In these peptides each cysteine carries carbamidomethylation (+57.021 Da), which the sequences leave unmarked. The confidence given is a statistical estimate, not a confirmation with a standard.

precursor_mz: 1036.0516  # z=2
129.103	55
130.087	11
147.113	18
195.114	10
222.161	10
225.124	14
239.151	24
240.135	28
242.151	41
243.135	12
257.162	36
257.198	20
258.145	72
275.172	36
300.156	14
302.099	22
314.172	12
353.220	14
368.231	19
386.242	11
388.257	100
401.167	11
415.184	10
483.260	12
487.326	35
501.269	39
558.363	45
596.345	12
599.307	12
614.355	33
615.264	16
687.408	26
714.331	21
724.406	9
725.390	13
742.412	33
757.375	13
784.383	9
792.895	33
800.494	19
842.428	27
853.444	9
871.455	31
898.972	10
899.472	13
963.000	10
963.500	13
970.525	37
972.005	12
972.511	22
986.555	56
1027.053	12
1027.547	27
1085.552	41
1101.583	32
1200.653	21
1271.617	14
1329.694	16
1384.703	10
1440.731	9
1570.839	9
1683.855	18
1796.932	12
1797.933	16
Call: KKEDLQEVDGEIEAVLQK
Est. probability: 99%
Modifications: none
Monoisotopic mass: 2070.0845 Da
Mass error: +2.0 ppm
Matched intensity: 91%
Backbone bonds with an ion: 16 of 17
Source protein: Nuclear valosin-containing protein-like (NVL, O15381)
Residues: 231-248
Taxon: Homo sapiens
Residues whose order the peaks leave open: G10-E11
Annotation:
ion	m/z
y1 +K	147.11
y2 +Q	275.17
y3 +L	388.26
y4 +V	487.33
y5 +A	558.36
y6 +E	687.41
y7 +I	800.49
y9 +GE	986.56
y10 +D	1101.58
y11 +V	1200.65
y12 +E	1329.69
y14 +LQ	1570.84
y17^2 +KED	972.01
b2 +KK	257.20
b3 +E	386.24
b4 +D	501.27
b5 +L	614.36
b6 +Q	742.41
b7 +E	871.46
b8 +V	970.53
b9 +D	1085.55
b11 +GE	1271.62
b12 +I	1384.70
b13^2 +E	757.38
b14^2 +A	792.90
b15 +V	1683.86
b15^2	842.43
b16 +L	1796.93
b16^2	898.97
b17^2 +Q	963.00
y1-H2O	129.10
y1-NH3	130.09
y2-H2O	257.16
y2-NH3	258.15
y13-NH3	1440.73
y17-NH3^2	963.50
b3-H2O	368.23
b4-H2O	483.26
b5-H2O	596.35
b6-H2O	724.41
b6-NH3	725.39
b7-H2O	853.44
b14-NH3^2	784.38
parent-H2O^2	1027.05
parent-NH3^2	1027.55
internal-EI-H2O	225.12
internal-LQ	242.15
internal-EI	243.14
internal-GEI	300.16
internal-DGE	302.10
internal-IEA	314.17
internal-EVDG	401.17
internal-DGEI	415.18
b16^2 13C	899.47
y17^2 13C	972.51
b16 13C	1797.93

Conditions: Sample organism: Homo sapiens. Digestion of the proteins employed trypsin. Fragmentation mode: HCD.